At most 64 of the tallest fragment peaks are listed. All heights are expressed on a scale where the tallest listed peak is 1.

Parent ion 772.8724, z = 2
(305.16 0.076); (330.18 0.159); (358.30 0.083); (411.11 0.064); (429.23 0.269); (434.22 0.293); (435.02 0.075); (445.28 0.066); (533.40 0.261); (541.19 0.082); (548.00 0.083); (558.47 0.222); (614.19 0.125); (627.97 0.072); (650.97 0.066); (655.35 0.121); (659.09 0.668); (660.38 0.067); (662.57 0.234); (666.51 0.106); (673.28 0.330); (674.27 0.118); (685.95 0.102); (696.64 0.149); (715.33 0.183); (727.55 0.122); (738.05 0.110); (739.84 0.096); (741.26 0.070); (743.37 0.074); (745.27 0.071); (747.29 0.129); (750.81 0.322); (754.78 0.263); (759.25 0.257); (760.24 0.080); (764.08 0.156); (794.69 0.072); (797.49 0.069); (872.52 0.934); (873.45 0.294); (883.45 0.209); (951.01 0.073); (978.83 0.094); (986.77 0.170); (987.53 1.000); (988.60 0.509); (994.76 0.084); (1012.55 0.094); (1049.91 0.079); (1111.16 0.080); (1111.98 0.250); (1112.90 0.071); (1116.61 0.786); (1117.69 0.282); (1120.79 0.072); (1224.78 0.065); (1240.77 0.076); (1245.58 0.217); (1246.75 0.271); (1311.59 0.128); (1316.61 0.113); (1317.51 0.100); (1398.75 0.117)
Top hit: DLAEEDPLEVEASK - secure
Modifications: none
Formula: C65H105N15O28
Theoretical neutral mass: 1543.7253 Da
Precursor mass error: +3.2 ppm
Intensity explained: 62%
Bonds covered: 12 of 13
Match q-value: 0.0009
Measured neutral mass: 1543.730 Da
Order not shown by the fragments: P7-L8
Assignments: 305.16 [y3] | 434.22 [y4] | 533.40 [y5] | 872.52 [y8] | 987.53 [y9] | 1116.61 [y10] | 1245.58 [y11] | 1316.61 [y12] | 659.09 [y12²⁺] | 715.33 [y13²⁺] | 429.23 [b4] | 673.28 [b6] | 883.45 [b8] | 1012.55 [b9] | 1240.77 [b11] | 1311.59 [b12] | 1398.75 [b13] | 411.11 [b4-H2O] | 655.35 [b6-H2O] | 764.08 [precursor-H2O²⁺] | 435.02 [y4+i] | 674.27 [b6+i] | 873.45 [y8+i] | 988.60 [y9+i] | 1117.69 [y10+i] | 1317.51 [y12+i]

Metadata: In terms of species, the sample is from Granulicella sp. The sample: strain: WH15; genome: CP042596; material: cells (cytosolic protein extract); time: day 4 of growth; medium: PSYL5 medium. Enzyme used for proteolysis: trypsin. Setup: LTQ Orbitrap Velos, CID. Expect fragment mass errors of up to 0.5 m/z.